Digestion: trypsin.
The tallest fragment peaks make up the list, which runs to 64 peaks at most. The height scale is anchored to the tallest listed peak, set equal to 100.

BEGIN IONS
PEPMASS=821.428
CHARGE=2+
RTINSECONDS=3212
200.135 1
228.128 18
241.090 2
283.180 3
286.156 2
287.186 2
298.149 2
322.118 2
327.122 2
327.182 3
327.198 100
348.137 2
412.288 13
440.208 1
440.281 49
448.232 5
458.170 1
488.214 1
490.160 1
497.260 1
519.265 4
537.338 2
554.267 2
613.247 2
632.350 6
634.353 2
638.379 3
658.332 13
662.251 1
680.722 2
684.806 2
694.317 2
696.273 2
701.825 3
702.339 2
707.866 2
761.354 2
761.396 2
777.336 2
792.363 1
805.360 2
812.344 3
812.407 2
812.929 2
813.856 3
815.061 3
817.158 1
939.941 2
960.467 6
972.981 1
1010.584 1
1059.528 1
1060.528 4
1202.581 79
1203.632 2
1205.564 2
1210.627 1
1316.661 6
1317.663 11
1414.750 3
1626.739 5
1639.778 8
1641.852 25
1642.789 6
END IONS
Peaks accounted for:
a2 200.14
b2 228.13
b3 327.20
a4 412.29
b4 440.28
y3 448.23
y4 519.27
b5 537.34
y5 632.35
b6 638.38
y11++ 658.33
y12++ 707.87
y6 761.40
precursor-NH3++ 812.93
y10 1202.58
y12 1414.75
precursor 1641.85
Best hit: (cam)-VAVIPTNEELAIC(cam)R, probability 75%
Measured neutral mass: 1640.841 Da